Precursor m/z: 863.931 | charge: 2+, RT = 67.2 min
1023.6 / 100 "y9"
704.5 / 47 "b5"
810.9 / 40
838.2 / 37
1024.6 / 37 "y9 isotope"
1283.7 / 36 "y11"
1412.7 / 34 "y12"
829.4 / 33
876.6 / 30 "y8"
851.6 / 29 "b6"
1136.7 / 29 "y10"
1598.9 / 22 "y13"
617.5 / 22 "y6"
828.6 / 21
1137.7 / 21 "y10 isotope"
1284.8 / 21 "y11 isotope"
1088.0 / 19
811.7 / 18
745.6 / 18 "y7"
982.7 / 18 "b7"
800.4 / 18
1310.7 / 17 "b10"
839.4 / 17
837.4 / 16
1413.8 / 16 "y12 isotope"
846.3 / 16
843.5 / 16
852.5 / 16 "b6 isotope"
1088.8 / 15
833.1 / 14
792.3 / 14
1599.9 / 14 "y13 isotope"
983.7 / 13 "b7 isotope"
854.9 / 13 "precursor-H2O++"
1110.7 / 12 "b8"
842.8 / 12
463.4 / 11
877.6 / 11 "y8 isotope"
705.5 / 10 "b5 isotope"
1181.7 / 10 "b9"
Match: KWEFIFMQAEAQAK - 0.99
Modifications: none | Theoretical neutral mass: 1725.8549 Da | Cleavages seen: 10 of 13 | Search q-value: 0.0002 | Source protein: Regulator of G-protein signaling 7 (Rgs7, O54829) | Protein positions: 163-176 | Species: Mus musculus

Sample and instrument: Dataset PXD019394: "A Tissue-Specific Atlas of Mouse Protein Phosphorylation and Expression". The sample was sourced from Mus musculus. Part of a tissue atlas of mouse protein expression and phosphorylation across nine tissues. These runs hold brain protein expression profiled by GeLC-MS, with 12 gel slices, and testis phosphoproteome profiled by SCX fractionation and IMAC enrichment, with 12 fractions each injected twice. Recorded for this sample: run type: fraction series; material: brain; extract: whole proteome, in-gel tryptic digest; fraction: 7. Proteins were proteolysed with trypsin. Data were collected with CID fragmentation on LTQ Orbitrap. Low-resolution MS/MS; allow 0.5 m/z on fragment masses.